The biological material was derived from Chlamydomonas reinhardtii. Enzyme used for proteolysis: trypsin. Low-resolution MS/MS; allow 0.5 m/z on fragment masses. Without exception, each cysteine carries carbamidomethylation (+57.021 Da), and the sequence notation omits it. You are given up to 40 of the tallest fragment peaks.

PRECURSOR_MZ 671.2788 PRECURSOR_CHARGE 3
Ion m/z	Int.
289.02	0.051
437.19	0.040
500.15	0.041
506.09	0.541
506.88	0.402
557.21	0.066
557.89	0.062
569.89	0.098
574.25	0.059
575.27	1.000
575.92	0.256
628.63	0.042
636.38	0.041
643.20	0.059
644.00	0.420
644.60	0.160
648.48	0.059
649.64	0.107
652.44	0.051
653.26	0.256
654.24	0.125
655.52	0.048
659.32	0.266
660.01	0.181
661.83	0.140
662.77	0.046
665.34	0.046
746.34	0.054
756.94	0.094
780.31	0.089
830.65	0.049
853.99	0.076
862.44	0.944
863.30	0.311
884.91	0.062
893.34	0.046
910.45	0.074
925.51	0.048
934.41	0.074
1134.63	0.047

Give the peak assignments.
mz,ion
437.19,y3
574.25,y4
746.34,y6
893.34,y7
648.48,y11 2+
756.94,y13 2+
862.44,y15 2+
575.27,y15 3+
289.02,b2
500.15,b4
557.21,y4-NH3
643.20,b5-NH3
910.45,b16-H2O 2+
660.01,b5 or b12-H2O 2+
665.34,p-H2O 3+

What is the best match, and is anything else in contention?
1) QCPNCGPGTFM[+15.9949]ATHFDR - confident

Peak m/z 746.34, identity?
The ion observed at m/z 746.34 is y6. It represents the last 6 residues (ATHFDR), charge 1+.

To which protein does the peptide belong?
Uncharacterized protein (CHLRE_06g273600v5, A8HVK4), residues 118 to 134.